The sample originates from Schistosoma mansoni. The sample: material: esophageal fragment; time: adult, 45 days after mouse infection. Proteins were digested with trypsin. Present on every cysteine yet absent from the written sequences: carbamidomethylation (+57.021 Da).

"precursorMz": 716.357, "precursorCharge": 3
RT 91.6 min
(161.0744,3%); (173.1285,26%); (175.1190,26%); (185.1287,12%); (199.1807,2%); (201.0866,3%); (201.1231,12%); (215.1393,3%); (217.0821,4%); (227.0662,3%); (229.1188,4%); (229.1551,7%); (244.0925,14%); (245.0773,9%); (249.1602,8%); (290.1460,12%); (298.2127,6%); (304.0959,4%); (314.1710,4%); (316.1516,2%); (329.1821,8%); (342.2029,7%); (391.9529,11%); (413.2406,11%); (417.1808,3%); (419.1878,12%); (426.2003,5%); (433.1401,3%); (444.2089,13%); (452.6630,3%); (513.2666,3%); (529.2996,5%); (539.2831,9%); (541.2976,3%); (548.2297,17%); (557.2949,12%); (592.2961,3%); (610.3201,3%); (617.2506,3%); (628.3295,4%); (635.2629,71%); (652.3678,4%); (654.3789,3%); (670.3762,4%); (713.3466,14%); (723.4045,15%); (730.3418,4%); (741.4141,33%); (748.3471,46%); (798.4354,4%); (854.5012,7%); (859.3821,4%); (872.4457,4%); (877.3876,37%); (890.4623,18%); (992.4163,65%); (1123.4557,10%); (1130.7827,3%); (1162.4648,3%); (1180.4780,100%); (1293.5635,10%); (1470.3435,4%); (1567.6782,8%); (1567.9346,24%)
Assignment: SLQDIIAILGMDELSEEDR
How sure: 0.99
Modifications: none | Share of listed intensity explained: 82% | Backbone bonds with an ion: 17 of 18 | Precursor neutral mass: 2146.049 Da | Residues whose order the peaks leave open: S1-L2
Peaks accounted for: 173.1285 a2+; 175.1190 y1+; 185.1287 int IA; 201.1231 b2+; 217.0821 int SE; 227.0662 int DE-H2O; 229.1188 int DI; 244.0925 int QD; 245.0773 int DE; 290.1460 y2+; 298.2127 int IIA; 304.0959 int GMD; 329.1821 b3+; 342.2029 int DII; 413.2406 int DIIA; 417.1808 int LGMD; 419.1878 y3+; 426.2003 b4-H2O+; 433.1401 int GMDE; 444.2089 b4+; 529.2996 a5+; 539.2831 b5-H2O+; 548.2297 y4+; 557.2949 b5+; 617.2506 y5-H2O+; 635.2629 y5+; 652.3678 b6-H2O+; 670.3762 b6+; 723.4045 b7-H2O+; 730.3418 y6-H2O+; 741.4141 b7+; 748.3471 y6+; 854.5012 b8+; 859.3821 y7-H2O+; 877.3876 y7+; 992.4163 y8+; 1123.4557 y9+; 1162.4648 y10-H2O+; 1180.4780 y10+; 1293.5635 y11+